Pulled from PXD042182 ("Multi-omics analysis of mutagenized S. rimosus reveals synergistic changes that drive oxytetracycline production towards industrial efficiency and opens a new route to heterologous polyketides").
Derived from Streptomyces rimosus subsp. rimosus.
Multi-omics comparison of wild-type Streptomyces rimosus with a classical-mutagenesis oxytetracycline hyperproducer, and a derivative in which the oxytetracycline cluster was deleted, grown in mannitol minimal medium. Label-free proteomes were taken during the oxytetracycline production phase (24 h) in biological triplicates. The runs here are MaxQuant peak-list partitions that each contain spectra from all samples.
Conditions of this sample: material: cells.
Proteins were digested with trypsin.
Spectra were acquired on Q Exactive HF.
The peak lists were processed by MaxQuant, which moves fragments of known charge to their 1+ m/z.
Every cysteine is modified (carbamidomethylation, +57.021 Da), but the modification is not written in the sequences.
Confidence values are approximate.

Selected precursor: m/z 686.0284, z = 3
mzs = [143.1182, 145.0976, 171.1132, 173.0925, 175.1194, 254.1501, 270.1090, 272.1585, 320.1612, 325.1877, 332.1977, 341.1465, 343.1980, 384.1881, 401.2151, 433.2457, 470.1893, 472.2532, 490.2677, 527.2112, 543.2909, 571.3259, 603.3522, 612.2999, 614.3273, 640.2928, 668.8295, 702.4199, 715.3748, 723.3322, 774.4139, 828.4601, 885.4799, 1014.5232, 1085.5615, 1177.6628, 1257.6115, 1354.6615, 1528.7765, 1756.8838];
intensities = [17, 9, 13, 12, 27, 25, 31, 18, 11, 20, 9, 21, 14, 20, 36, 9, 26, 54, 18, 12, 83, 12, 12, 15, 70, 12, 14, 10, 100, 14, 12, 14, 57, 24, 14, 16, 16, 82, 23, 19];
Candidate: GITAFLVPGDAEGLTAAAPER (very high)
Mods: none | Formula: C91H146N24O30 | Monoisotopic mass: 2055.0637 Da | Error: -0.1 ppm | Intensity explained: 88% | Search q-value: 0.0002 | Source protein: Acyl-CoA dehydrogenase (acdA1, A0ABY3YTN0) | Protein positions: 187-207 | Measured neutral mass: 2055.063 Da
Annotated peaks:
175.1194 → y1
401.2151 → y3
472.2532 → y4
543.2909 → y5
614.3273 → y6
715.3748 → y7
828.4601 → y8
885.4799 → y9
1014.5232 → y10
1085.5615 → y11
1257.6115 → y13
1354.6615 → y14
171.1132 → b2
272.1585 → b3
343.1980 → b4
490.2677 → b5
603.3522 → b6
702.4199 → b7
384.1881 → y3-NH3
668.8295 → y14-H2O++
254.1501 → b3-H2O
325.1877 → b4-H2O
143.1182 → a2
145.0976 → int TA-CO
173.0925 → int TA
270.1090 → int PGD
320.1612 → int TAF
332.1977 → int AFL
341.1465 → int PGDA
433.2457 → int ITAF
470.1893 → int PGDAE
527.2112 → int PGDAEG